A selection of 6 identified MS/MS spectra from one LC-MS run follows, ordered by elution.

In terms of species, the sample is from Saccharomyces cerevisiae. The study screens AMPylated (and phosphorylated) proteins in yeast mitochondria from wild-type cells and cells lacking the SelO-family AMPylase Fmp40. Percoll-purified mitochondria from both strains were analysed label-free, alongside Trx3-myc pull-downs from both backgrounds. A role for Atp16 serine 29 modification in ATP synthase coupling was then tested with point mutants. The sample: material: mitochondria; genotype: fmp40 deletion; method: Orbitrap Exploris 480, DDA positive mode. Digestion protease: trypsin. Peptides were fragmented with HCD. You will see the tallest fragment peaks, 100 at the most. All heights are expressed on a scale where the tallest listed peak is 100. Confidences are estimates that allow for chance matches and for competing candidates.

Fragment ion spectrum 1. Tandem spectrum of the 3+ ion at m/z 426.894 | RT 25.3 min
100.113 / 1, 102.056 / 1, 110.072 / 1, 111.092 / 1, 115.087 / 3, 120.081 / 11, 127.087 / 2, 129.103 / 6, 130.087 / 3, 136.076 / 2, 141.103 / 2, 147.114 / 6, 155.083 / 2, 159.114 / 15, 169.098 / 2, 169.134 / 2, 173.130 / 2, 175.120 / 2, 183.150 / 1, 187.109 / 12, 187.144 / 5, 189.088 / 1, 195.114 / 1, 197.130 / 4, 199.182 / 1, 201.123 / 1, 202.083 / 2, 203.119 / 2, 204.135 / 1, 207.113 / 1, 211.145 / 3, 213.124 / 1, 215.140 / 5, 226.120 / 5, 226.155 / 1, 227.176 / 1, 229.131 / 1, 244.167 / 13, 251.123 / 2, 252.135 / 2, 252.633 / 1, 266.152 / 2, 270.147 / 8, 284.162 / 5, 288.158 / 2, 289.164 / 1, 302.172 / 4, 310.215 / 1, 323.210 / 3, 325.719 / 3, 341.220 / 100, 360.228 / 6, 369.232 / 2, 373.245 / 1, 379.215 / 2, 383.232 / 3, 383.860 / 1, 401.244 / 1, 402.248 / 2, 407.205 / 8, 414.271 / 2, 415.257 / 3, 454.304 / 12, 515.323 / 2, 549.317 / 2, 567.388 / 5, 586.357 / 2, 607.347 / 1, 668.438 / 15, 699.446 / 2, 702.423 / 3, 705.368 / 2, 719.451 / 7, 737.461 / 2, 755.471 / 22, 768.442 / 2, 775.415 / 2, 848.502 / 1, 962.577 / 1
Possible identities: {"RSYPPEFINR": "90%"}
Labelled peaks: 175.12 y1+; 289.16 y2+; 402.25 y3+; 549.32 y4+; 775.42 y6+; 407.21 b3+; 252.63 b4++; 379.22 a3+; 102.06 imm. E; 120.08 imm. F; 136.08 imm. Y

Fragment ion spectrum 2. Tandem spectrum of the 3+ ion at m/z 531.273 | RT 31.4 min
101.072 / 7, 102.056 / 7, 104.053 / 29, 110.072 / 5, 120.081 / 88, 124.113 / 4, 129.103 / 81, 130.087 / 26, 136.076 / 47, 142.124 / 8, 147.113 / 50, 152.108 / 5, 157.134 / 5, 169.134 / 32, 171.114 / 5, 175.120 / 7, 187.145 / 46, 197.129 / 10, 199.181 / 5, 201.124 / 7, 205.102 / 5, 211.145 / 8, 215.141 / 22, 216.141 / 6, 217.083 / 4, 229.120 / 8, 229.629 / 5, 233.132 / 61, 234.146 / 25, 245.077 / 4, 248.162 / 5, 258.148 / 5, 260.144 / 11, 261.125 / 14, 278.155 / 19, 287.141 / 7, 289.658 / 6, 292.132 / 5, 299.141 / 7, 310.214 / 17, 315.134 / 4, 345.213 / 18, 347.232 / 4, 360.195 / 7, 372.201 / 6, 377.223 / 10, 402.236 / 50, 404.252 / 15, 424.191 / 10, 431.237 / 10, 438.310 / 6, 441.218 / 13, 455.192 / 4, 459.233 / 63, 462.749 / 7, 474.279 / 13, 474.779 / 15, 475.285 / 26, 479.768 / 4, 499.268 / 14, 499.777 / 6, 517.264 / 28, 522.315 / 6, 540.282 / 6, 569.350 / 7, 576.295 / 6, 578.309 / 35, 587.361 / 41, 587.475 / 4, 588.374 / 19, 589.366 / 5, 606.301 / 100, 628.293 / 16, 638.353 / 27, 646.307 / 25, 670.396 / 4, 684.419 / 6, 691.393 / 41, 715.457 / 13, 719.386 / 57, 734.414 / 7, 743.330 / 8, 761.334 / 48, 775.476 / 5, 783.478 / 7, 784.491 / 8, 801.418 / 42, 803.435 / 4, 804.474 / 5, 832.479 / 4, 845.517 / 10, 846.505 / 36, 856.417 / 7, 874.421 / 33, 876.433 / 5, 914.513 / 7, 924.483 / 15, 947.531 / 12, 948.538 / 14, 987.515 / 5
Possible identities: {"RTNSFILDENGPTK": "90%"}
Labelled peaks: 147.11 y1+; 248.16 y2+; 345.21 y3+; 402.24 y4+; 372.20 b3+; 459.23 b4+; 606.30 b5+; 719.39 b6+; 360.20 b6++; 832.48 b7+; 129.10 y1-H2O+; 130.09 y1-NH3+; 628.29 y6-NH3+; 743.33 y7-NH3+; 441.22 b4-H2O+; 431.24 a4+; 578.31 a5+; 691.39 a6+; 804.47 a7+; 102.06 imm. E; 120.08 imm. F

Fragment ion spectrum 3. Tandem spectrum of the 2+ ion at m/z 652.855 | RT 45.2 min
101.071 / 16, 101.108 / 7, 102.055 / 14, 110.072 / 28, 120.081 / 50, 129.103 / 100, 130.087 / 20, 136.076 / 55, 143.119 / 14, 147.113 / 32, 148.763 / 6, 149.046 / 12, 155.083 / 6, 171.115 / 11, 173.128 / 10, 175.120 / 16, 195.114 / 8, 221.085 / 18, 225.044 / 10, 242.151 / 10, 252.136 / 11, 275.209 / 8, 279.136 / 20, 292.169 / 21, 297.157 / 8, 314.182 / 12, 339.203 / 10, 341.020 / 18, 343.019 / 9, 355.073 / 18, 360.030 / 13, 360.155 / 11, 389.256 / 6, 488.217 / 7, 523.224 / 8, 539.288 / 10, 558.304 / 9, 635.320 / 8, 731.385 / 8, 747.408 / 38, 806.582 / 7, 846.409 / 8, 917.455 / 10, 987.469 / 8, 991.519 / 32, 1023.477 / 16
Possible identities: {"KGQPFPFDQLK": "90%"}
Labelled peaks: 147.11 y1+; 747.41 y6+; 991.52 y8+; 314.18 b3+; 558.30 b5+; 917.46 b8+; 129.10 y1-H2O+; 130.09 y1-NH3+; 297.16 b3-NH3+; 101.11 a1+; 360.16 PFD internal; 488.22 PFDQ internal; 101.07 imm. Q; 120.08 imm. F

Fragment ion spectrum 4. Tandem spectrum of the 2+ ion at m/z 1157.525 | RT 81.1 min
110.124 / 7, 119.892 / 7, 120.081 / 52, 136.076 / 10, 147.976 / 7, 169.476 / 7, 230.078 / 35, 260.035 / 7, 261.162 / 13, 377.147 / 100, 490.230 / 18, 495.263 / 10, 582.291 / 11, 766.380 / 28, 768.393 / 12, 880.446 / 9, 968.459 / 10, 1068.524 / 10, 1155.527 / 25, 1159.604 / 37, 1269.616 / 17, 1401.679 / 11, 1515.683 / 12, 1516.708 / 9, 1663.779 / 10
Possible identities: {"NDFIYFDMLSTSNPSSSNFK": "90%"}
Labelled peaks: 495.26 y4+; 582.29 y5+; 766.38 y7+; 1155.53 y11+; 230.08 b2+; 377.15 b3+; 490.23 b4+; 261.16 FI internal; 120.08 imm. F; 136.08 imm. Y

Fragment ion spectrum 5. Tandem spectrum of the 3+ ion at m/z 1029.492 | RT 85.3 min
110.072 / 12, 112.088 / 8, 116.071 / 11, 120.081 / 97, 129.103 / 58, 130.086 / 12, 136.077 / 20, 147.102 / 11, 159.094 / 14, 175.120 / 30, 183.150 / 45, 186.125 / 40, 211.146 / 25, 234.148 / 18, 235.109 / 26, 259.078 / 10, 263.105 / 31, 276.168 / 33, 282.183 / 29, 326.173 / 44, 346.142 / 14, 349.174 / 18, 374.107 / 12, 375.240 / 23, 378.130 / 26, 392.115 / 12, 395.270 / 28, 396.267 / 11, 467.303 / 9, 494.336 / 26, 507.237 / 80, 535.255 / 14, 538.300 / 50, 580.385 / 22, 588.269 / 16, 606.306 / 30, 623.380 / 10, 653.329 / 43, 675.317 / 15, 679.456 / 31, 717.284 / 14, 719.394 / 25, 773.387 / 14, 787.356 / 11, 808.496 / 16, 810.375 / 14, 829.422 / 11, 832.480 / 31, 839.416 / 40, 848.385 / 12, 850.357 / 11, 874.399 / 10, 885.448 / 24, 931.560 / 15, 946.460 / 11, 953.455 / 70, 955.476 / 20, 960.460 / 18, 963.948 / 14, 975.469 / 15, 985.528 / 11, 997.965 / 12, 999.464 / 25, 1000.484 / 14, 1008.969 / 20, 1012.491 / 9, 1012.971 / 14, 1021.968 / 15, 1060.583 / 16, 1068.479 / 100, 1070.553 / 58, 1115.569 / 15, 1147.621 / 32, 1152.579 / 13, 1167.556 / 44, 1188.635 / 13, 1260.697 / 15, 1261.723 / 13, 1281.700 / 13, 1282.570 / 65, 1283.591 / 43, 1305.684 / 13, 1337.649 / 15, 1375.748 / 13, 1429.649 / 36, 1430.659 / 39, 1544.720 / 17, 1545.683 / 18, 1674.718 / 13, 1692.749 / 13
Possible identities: {"GKPIALVEM(ox)DPIDFDFDVDNWDYVTR": "99%"}
Labelled peaks: 175.12 y1+; 276.17 y2+; 375.24 y3+; 538.30 y4+; 653.33 y5+; 839.42 y6+; 953.46 y7+; 1068.48 y8+; 1167.56 y9+; 1282.57 y10+; 1429.65 y11+; 1008.97 y16++; 186.13 b2+; 396.27 b4+; 467.30 b5+; 234.15 b5++; 580.39 b6+; 679.46 b7+; 808.50 b8+; 1070.55 b10+; 829.42 b15++; 960.46 b17++; 1674.72 y13-NH3+; 282.18 b6-NH3++; 183.15 PI-CO internal; 211.15 PI internal; 235.11 DF-CO internal; 263.11 DF internal; 326.17 DPI internal; 374.11 EM(ox)D-H2O internal; 378.13 DFD internal; 392.12 EM(ox)D internal; 395.27 PIAL internal; 494.34 PIALV internal; 588.27 PIDFD internal; 623.38 PIALVE internal; 112.09 imm. R-NH3; 120.08 imm. F; 136.08 imm. Y; 159.09 imm. W; 1430.66 y11+ isotope

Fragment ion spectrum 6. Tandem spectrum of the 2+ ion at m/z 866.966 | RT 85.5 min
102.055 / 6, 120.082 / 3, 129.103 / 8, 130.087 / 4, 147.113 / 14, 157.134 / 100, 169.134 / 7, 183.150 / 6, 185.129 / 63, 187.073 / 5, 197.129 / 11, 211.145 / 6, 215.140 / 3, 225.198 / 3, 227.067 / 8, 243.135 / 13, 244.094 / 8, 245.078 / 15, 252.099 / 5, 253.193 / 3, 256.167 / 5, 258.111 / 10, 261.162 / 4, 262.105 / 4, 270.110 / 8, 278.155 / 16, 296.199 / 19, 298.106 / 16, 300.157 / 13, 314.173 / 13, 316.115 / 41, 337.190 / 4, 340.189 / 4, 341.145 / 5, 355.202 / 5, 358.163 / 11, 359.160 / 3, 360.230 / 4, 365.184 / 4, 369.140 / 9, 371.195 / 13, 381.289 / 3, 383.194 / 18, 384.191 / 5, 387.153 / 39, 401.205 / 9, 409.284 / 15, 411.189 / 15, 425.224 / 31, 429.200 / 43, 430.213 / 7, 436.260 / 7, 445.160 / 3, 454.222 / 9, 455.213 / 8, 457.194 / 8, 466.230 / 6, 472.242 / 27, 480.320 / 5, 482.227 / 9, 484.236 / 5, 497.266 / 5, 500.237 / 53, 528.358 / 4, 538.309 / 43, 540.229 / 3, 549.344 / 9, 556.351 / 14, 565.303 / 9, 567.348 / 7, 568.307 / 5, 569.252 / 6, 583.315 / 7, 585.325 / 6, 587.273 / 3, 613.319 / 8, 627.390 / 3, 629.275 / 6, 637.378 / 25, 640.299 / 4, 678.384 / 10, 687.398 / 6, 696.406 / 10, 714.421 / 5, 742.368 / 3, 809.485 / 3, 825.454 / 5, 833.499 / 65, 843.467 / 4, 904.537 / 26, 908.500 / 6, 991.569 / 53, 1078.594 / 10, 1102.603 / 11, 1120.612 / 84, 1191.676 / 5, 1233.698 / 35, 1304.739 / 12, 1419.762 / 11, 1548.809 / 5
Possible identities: {"AIEDAIESAPVVLFMK": "99%"}
Labelled peaks: 147.11 y1+; 278.16 y2+; 425.22 y3+; 538.31 y4+; 637.38 y5+; 833.50 y7+; 904.54 y8+; 991.57 y9+; 1120.61 y10+; 1233.70 y11+; 1304.74 y12+; 1419.76 y13+; 1548.81 y14+; 185.13 b2+; 314.17 b3+; 429.20 b4+; 500.24 b5+; 613.32 b6+; 742.37 b7+; 129.10 y1-H2O+; 130.09 y1-NH3+; 1102.60 y10-H2O+; 411.19 b4-H2O+; 482.23 b5-H2O+; 157.13 a2+; 401.21 a4+; 472.24 a5+; 585.33 a6+; 169.13 PV-CO internal; 187.07 DA internal; 197.13 PV internal; 215.14 IE-CO internal; 227.07 ED-H2O internal; 243.14 IE internal; 245.08 ED internal; 261.16 LF internal; 296.20 PVV internal; 298.11 EDA-H2O internal; 300.16 DAI internal; 316.12 EDA internal; 355.20 SAPV internal; 358.16 IED internal; 360.23 VLF internal; 409.28 PVVL internal; 556.35 PVVLF internal; 687.40 PVVLFM internal; 102.06 imm. E; 120.08 imm. F